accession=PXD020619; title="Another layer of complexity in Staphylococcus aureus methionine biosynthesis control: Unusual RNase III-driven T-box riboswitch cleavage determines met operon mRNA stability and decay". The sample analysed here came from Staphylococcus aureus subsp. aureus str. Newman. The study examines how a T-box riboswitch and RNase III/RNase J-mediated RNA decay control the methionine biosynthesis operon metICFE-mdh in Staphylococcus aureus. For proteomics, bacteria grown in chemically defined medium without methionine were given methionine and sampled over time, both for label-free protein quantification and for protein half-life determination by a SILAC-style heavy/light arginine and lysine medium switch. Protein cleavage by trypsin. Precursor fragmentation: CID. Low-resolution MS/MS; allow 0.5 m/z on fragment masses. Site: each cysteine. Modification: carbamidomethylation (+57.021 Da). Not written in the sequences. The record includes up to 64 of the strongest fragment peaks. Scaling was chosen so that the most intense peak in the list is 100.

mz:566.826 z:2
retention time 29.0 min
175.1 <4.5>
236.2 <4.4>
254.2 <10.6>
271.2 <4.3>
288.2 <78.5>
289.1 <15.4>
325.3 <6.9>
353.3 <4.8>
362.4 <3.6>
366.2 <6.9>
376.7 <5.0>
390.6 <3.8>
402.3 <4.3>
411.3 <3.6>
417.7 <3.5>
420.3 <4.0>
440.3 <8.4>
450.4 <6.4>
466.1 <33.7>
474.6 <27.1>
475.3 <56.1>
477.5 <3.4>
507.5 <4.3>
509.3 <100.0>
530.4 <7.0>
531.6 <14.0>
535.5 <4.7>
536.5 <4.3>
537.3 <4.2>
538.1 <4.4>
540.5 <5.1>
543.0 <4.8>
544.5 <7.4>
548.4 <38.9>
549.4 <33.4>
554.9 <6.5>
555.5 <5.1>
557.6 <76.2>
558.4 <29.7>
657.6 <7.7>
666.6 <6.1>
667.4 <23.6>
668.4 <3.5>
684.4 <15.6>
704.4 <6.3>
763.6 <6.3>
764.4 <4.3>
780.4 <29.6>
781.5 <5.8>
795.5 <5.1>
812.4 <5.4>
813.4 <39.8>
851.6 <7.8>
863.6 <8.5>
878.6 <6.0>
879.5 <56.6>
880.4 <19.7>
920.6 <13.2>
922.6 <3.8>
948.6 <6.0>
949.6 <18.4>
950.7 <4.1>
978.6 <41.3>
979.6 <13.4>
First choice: DR(+10)QQEIVVK(+8) (confidence 0.99)
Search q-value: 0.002
Observed mass: 1131.637 Da
Peaks accounted for: [(236.2, "y2-H2O"), (254.2, "y2 or a2"), (353.3, "y3"), (362.4, "y6^2"), (440.3, "b7^2"), (509.3, "y8^2"), (557.6, "p-H2O^2"), (667.4, "b5"), (668.4, "b5+i"), (780.4, "b6"), (781.5, "b6+i"), (879.5, "b7"), (880.4, "b7+i"), (978.6, "b8"), (979.6, "b8+i")]